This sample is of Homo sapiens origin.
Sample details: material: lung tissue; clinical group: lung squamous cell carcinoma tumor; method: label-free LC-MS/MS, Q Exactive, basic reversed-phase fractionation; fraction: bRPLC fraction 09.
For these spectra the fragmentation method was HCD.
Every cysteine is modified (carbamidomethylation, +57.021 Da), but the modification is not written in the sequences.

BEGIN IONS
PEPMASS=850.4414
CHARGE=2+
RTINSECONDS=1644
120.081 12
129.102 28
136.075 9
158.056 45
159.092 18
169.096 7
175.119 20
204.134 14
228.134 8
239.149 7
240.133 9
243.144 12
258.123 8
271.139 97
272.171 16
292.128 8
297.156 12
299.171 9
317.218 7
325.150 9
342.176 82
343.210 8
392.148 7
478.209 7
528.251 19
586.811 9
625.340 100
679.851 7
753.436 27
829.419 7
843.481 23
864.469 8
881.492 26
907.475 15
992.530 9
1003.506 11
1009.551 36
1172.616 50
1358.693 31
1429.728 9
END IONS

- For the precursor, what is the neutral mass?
  1698.868 Da [(m/z − 1.00728) × 2].

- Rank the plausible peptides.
  * [+43.0058]-NLAWYQQKPGQAPR	almost certain

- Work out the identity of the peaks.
  136.075 Imm-Y
158.056 b1
159.092 Imm-W
169.096 int. AP
175.119 y1
243.144 a2
258.123 int. AW
271.139 b2
272.171 y2
292.128 int. YQ
297.156 int. QAP
325.150 b3-NH3
342.176 b3
343.210 y3
478.209 int. WYQ
528.251 b4
586.811 y10²⁺
625.340 y6
679.851 y11²⁺
753.436 y7
864.469 y8-NH3
881.492 y8
992.530 y9-NH3
1009.551 y9
1172.616 y10
1358.693 y11
1429.728 y12

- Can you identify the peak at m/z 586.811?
  The peak at m/z 586.811 is assigned to y10²⁺, which represents the last 10 residues (YQQKPGQAPR), charge 2+.

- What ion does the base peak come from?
  The annotation at m/z 625.340 is y6, which stands for the last 6 residues (PGQAPR), charge 1+.

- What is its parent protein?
  Immunoglobulin kappa variable 3D-15 (IGKV3D-15, A0A087WSY6), residues 52 to 65; it is shared, with other genes numbering 1.

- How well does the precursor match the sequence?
  Expected m/z 850.4368; deviation +5.4 ppm.